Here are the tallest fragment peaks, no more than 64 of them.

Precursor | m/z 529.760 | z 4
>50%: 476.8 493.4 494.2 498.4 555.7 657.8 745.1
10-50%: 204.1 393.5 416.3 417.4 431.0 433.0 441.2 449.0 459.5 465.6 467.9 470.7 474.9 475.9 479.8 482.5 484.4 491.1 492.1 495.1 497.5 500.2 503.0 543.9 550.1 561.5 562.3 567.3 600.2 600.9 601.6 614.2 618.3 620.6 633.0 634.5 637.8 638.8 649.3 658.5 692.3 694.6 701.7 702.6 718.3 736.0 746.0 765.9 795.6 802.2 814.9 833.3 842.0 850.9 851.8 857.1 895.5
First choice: [Carbamidomethyl]-LKDLTSSDTFKEYDPDGK
Confidence in the match: low, 45%
Runners-up: LKD[Carbamidomethyl]LTSSDTFKEYDPDGK (very low, 15%); LK[Carbamidomethyl]DLTSSDTFKEYDPDGK (very low, 10%); another sequence or form (very low, 30%)
The doubt is over which residue is modified.
Precursor neutral mass: 2115.011 Da
Matched peaks for the leading candidate: y2 (204.1) | y4 (416.3) | b8^2+ (459.5) | y9^2+ (550.1) | y10^2+ or b15^3+ (600.2) | y11^2+ (657.8) | y12^2+ (701.7) | y13^2+ (745.1) | y14^2+ (795.6) | b7 (802.2) | b14^2+ (850.9) | y15^2+ (851.8)

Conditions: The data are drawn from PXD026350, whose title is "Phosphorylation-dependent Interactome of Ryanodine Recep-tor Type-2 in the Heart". Sample organism: Mus musculus. Conditions of this sample: material: heart ventricle lysate. The sample was digested using trypsin. Measured on LTQ Orbitrap Discovery (CID). Expect fragment mass errors of up to 0.5 m/z.